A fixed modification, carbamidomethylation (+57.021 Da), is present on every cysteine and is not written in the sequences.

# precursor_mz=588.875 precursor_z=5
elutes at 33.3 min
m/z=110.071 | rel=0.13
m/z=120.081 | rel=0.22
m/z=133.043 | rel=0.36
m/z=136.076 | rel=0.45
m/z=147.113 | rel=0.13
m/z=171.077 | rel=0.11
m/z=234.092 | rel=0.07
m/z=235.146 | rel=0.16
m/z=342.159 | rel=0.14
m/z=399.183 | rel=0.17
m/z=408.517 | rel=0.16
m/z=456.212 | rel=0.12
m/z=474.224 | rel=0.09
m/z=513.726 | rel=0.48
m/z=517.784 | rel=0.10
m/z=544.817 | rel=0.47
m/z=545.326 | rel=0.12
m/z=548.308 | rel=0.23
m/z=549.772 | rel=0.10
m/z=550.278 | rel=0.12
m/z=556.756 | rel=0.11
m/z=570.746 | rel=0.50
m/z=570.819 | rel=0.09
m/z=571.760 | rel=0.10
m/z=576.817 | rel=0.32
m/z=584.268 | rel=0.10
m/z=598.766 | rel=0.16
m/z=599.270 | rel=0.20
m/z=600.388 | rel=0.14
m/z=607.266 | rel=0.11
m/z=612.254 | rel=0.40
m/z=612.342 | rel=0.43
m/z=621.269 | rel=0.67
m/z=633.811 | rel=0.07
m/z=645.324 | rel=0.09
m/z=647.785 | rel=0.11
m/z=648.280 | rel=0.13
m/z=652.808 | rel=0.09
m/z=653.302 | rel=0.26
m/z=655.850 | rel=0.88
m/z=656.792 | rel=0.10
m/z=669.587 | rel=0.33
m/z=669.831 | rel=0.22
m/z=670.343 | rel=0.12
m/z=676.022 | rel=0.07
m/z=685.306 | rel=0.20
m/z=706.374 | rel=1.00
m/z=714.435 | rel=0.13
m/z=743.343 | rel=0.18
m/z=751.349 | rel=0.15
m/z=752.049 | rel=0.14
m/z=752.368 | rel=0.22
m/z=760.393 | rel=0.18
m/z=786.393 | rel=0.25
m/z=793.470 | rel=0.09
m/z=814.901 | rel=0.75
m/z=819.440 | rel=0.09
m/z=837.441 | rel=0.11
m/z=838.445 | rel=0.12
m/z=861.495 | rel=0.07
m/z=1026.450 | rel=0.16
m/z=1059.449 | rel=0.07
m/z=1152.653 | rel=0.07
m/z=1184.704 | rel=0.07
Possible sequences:
- GFHVHEFGDNTAGCTSAGPHFNPLSRK - confident, 99%
Backbone bonds with an ion: 17 of 26
Source protein: Superoxide dismutase [Cu-Zn] (SOD1, P00441)
Protein positions: 45-71
Species: Homo sapiens
Peaks accounted for: [(706.374, "y13 2+"), (655.850, "y12 2+"), (814.901, "y15 2+"), (621.269, "b11 2+"), (570.746, "b10 2+"), (513.726, "b9 2+"), (612.342, "y11 2+"), (612.254, "b11-H2O 2+"), (133.043, "imm C(cam)"), (576.817, "y10 2+"), (786.393, "y14 2+"), (548.308, "y9 2+"), (120.081, "imm F"), (685.306, "b13 2+"), (1026.450, "b9"), (600.388, "y5"), (342.159, "b3"), (147.113, "y1"), (110.071, "imm H"), (648.280, "b19 3+"), (714.435, "y6"), (456.212, "b8 2+"), (647.785, "b12-H2O 2+"), (656.792, "b12 2+"), (861.495, "y7")]

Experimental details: The sample was sourced from Homo sapiens. Precursors were fragmented using HCD.